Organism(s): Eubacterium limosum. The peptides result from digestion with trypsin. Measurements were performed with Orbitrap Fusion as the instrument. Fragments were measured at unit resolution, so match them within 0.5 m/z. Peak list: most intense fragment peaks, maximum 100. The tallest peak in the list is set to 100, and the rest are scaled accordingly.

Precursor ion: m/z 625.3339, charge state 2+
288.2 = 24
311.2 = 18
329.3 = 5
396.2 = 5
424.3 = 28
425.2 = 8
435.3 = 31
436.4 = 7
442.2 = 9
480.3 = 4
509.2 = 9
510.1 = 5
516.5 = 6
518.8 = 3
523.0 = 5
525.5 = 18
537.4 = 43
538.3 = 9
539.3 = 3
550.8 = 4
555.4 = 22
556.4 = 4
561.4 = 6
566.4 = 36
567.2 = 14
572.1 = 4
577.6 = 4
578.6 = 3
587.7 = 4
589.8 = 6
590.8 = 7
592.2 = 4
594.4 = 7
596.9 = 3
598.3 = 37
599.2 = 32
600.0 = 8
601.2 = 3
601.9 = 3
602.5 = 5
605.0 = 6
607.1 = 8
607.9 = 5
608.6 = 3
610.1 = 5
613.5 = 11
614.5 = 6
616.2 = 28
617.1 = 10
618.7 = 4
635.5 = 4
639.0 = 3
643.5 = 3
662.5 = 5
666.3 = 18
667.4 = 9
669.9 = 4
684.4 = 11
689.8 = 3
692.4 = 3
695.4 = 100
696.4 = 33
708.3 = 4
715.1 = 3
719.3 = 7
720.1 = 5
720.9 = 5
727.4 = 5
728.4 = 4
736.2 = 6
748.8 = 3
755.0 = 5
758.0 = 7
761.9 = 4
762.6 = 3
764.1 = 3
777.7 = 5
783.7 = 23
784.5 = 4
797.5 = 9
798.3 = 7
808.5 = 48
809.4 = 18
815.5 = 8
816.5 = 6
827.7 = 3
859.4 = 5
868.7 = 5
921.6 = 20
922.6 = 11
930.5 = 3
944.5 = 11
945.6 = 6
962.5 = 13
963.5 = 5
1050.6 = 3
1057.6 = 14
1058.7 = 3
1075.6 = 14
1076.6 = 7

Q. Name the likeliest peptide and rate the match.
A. EAQLLEMFIR
Est. probability: 0.99

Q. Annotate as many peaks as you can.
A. {"y2": 288.2, "b3-H2O": 311.2, "b3": 329.3, "b4-H2O": 424.3, "y3": 435.3, "y3 M+1": 436.4, "b4": 442.2, "y8++": 525.5, "b5-H2O": 537.4, "b5": 555.4, "b5 M+1": 556.4, "y4": 566.4, "y4 M+1": 567.2, "precursor-H2O++": 616.2, "b6-H2O": 666.3, "b6": 684.4, "y5": 695.4, "y5 M+1": 696.4, "b7-H2O": 797.5, "y6": 808.5, "y6 M+1": 809.4, "b7": 815.5, "y7": 921.6, "y7 M+1": 922.6, "b8-H2O": 944.5, "b8-H2O M+1": 945.6, "b8": 962.5, "b8 M+1": 963.5, "b9-H2O": 1057.6, "b9-H2O M+1": 1058.7, "b9": 1075.6, "b9 M+1": 1076.6}